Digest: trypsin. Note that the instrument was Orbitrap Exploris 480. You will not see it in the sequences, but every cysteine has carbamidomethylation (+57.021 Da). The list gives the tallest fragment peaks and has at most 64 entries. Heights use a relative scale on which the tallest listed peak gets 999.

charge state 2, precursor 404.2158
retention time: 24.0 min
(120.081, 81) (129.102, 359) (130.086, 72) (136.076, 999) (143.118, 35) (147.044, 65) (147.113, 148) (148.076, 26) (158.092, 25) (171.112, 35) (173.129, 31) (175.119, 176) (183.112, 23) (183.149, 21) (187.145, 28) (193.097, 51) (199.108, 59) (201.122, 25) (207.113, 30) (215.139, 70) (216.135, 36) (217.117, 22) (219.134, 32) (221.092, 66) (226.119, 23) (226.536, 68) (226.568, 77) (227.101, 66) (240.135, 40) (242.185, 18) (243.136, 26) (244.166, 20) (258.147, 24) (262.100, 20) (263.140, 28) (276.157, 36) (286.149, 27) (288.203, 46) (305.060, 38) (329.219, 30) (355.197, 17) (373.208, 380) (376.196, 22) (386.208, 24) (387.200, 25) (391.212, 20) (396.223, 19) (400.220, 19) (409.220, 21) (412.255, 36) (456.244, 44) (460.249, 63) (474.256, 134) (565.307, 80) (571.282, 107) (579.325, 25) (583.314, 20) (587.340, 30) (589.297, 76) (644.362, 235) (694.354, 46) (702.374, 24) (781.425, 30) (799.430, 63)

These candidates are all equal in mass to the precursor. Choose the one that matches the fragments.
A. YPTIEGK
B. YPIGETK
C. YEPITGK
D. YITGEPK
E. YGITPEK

(E)

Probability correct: 0.99
Labelled peaks: 129.102 = y1-H2O, 130.086 = y1-NH3, 136.076 = imm. Y, 143.118 = int GI-CO, 147.113 = y1, 171.112 = int GI, 187.145 = int IT-CO, 193.097 = a2, 199.108 = int TP, 215.139 = int IT, 221.092 = b2, 227.101 = int PE, 258.147 = y2-H2O, 276.157 = y2, 355.197 = y3-H2O, 373.208 = y3, 456.244 = y4-H2O, 474.256 = y4, 587.340 = y5, 644.362 = y6